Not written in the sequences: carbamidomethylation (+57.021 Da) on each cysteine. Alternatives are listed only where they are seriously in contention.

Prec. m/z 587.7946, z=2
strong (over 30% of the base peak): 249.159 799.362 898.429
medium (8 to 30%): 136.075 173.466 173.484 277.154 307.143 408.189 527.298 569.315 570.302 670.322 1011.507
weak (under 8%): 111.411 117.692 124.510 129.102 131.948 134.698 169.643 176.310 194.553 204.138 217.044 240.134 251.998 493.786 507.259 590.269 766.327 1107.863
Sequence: YIVEYVTCK - 99%
Calculated monoisotopic mass: 1173.5740 Da
Precursor error: +0.6 ppm
Share of listed intensity explained: 66%
Backbone bonds with an ion: 7 of 8
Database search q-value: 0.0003
Organism: Schizosaccharomyces japonicus
Observed mass: 1173.575 Da
What each peak is: 129.102: y_1-H2O, 136.075: Y immonium, 249.159: a_2, 277.154: b_2, 307.143: y_2, 408.189: y_3, 507.259: y_4, 670.322: y_5, 799.362: y_6, 898.429: y_7, 1011.507: y_8

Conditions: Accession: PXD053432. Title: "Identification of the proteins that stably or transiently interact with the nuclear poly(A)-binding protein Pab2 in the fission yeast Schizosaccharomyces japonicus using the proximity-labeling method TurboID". The sample comes from Schizosaccharomyces japonicus. Sample details: material: vegetative cells; genotype: Pab2-TurboID fusion; treatment: bait: Pab2-TurboID proximity labeling; extract: streptavidin enrichment of biotinylated proteins. Proteins were subjected to digestion with trypsin. Fragmentation: HCD; instrument: Orbitrap Fusion.